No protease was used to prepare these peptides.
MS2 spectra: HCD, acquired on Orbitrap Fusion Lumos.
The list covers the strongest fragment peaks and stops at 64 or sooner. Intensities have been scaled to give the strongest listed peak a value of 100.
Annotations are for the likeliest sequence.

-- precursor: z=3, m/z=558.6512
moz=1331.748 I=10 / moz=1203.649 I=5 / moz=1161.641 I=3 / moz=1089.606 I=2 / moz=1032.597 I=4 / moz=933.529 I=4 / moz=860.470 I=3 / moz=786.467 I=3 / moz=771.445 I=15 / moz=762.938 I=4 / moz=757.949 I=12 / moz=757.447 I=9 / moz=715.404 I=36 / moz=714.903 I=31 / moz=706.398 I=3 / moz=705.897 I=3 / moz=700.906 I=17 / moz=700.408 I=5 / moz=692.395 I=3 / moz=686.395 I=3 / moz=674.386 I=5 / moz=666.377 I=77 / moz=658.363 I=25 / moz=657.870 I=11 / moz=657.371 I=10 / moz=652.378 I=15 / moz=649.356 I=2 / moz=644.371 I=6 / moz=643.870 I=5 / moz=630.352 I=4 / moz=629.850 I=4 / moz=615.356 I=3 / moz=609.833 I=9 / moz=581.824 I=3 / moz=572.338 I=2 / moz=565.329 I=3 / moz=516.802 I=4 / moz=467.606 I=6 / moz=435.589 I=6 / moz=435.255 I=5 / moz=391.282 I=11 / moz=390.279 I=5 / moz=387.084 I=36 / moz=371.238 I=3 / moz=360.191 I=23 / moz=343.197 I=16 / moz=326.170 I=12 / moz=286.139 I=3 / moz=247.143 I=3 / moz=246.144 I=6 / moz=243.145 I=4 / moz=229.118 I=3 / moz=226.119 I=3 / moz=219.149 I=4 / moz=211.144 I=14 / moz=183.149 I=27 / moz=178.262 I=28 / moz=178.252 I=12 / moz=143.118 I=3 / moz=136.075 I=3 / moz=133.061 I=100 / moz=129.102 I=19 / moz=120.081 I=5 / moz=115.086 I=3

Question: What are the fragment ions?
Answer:
133.061	y1
246.144	y2
343.197	y3
243.145	b2
371.238	b3
658.363	b5
786.467	b6
933.529	b7
1032.597	b8
516.802	b8(2+)
1161.641	b9
609.833	b10(2+)
1331.748	b11
666.377	b11(2+)
714.903	b12(2+)
771.445	b13(2+)
229.118	y2-17
326.170	y3-17
226.119	b2-17
657.371	b11-18(2+)
705.897	b12-18(2+)
762.938	b13-17(2+)
183.149	internal-LP-28
211.144	internal-LP
219.149	internal-FV-28
247.143	internal-FV
286.139	internal-VEG
120.081	imm(F)
657.870	b11-18(2+) M+1
706.398	b12-18(2+) M+1
715.404	b12(2+) M+1

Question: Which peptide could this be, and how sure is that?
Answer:
- KNKTWKFVEGLPIN	very high, 99%